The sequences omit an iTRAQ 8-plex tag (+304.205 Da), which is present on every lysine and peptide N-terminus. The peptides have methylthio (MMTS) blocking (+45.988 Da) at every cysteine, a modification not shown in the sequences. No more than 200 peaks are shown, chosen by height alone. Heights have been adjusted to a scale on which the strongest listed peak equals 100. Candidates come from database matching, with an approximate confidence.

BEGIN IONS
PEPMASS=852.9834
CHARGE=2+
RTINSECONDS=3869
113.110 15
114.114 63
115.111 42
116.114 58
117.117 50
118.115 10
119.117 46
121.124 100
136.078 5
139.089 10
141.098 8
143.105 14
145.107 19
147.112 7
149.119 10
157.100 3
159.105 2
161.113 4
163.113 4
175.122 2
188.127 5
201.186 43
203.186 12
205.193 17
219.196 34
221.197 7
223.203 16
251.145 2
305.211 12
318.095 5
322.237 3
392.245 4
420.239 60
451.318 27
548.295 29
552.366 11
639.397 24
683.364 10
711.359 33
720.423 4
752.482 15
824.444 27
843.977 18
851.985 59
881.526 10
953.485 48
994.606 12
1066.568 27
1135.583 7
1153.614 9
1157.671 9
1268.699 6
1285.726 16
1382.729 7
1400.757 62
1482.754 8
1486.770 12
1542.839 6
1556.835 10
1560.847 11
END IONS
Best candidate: DQYLEISTK
Match probability: 99%
Not ruled out: n/a
PTMs: only the fixed ones; Cleavages seen: 8 of 8; Precursor neutral mass: 1703.952 Da
Interpreted peaks: y1 at 451.318 | y2 at 552.366 | y3 at 639.397 | y4 at 752.482 | y5 at 881.526 | y6 at 994.606 | y7 at 1157.671 | y8 at 1285.726 | b1 at 420.239 | b2 at 548.295 | b3 at 711.359 | b4 at 824.444 | b5 at 953.485 | b6 at 1066.568 | y8-NH3 at 1268.699 | b7-H2O at 1135.583 | a1 at 392.245 | a3 at 683.364 | precursor-H2O++ at 843.977 | whole tag at 305.211 | reporter at 113.110 | reporter at 114.114 | reporter at 115.111 | reporter at 116.114 | reporter at 117.117 | reporter at 118.115 | reporter at 119.117

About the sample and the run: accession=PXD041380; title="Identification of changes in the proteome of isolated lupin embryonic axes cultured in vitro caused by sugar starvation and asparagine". The study's record names Lupinus albus and Lupinus mutabilis. The study asks how sugar starvation and asparagine feeding change the proteome of lupin embryonic axes, with a focus on lipid breakdown, peroxisomes and autophagy. Embryonic axes of white lupin and Andean lupin were isolated from imbibed seeds and cultured for 96 h in the dark on Heller medium with or without 60 mM sucrose, each with or without 35 mM asparagine. Proteins were compared by multiplexed iTRAQ labelling in three independent experiments. Sample conditions: material: embryonic axes; time: 96 h in vitro culture; medium: Heller medium. The digest was prepared with trypsin. Recorded on Q Exactive.